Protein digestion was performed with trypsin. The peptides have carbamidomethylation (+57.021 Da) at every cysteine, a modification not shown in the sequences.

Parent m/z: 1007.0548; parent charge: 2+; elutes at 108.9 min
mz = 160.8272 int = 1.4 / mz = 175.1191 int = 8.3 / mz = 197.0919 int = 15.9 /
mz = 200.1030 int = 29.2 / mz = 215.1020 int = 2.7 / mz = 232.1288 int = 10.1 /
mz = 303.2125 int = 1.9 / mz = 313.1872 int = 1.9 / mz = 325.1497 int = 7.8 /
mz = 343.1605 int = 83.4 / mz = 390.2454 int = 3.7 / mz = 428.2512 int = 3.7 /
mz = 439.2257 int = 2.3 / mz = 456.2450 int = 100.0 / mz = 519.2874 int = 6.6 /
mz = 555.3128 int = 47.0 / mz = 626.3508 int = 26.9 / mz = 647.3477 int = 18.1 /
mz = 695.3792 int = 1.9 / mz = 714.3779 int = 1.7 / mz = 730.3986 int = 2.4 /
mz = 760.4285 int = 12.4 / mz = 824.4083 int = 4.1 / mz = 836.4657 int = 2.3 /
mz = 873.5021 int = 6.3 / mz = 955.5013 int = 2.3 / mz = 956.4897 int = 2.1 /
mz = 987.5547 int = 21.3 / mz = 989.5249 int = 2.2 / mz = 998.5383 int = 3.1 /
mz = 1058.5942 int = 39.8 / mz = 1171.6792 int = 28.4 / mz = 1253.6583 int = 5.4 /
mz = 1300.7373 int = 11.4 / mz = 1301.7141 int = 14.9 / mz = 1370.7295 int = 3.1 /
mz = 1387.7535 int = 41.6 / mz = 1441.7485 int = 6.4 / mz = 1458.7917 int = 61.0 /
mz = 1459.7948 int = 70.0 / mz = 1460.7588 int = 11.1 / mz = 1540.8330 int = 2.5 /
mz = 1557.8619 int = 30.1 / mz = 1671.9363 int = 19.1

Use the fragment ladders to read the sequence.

The precursor m/z of 1007.0548 at charge 2+ translates to a neutral mass of 2012.095 Da.

y series, C-terminal end first, starting from the mass of water plus a proton (19.018):
y1 175.1191: +156.1013 = R
y2 303.2125: +128.0934 = K
y3 390.2454: +87.0329 = S
y4 519.2874: +129.0420 = E
y5 647.3477: +128.0603 = Q
y6 760.4285: +113.0808 = L/I
y8 987.5547: +227.1262 = a gap that could be A + R, or L/I + N, or Q + V
y9 1058.5942: +71.0395 = A
y10 1171.6792: +113.0850 = L/I
y12 1387.7535: +216.0743 = a gap that could be D + T, or E + S
y13 1458.7917: +71.0382 = A
y14 1557.8619: +99.0702 = V
Difference between MH+ and the last y ion: 455.24 = a gap, left open

b ions in order from the N-terminus, measured from a proton (1.007):
b2 215.1020: +214.0947 = a gap that could be D + V
b3 343.1605: +128.0585 = Q
b4 456.2450: +113.0845 = L/I
b5 555.3128: +99.0678 = V
b6 626.3508: +71.0380 = A
b? 955.5013: +329.1505 = a gap, left open
b? 1253.6583: +298.1570 = a gap, left open

Sequence with mass gaps: <gap 214.0947>QLVA<gap 216.0743>LA<gap 227.1262>LQESKR. Leu and Ile weigh the same, so both are written L.

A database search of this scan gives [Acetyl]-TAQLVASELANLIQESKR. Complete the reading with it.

[Acetyl]-TA accounts for the 214.0947 gap (calc. 214.095).
SE accounts for the 216.0743 gap (calc. 216.075).
NL accounts for the 227.1262 gap (calc. 227.127).
Calculated mass 2012.090 Da; observed 2012.095 Da.

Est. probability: 99%
Marked peaks: b4 at 456.2450, b3 at 343.1605, y13 M+1 at 1459.7948, y13 at 1458.7917, b5 at 555.3128, y12 at 1387.7535, y9 at 1058.5942, y14 at 1557.8619, int AQ at 200.1030, y10 at 1171.6792, b6 at 626.3508, y8 at 987.5547, y5 at 647.3477, b2-H2O at 197.0919, y6 at 760.4285, y1 at 175.1191, b3-H2O at 325.1497, y4 at 519.2874, y13-NH3 at 1441.7485, b12 at 1253.6583, b8-H2O at 824.4083, a4 at 428.2512, y3 at 390.2454, y12-NH3 at 1370.7295, prec-NH3++ at 998.5383, b2 at 215.1020, y14-NH3 at 1540.8330, b9 at 955.5013, b7-H2O at 695.3792, int AQL at 313.1872, y2 at 303.2125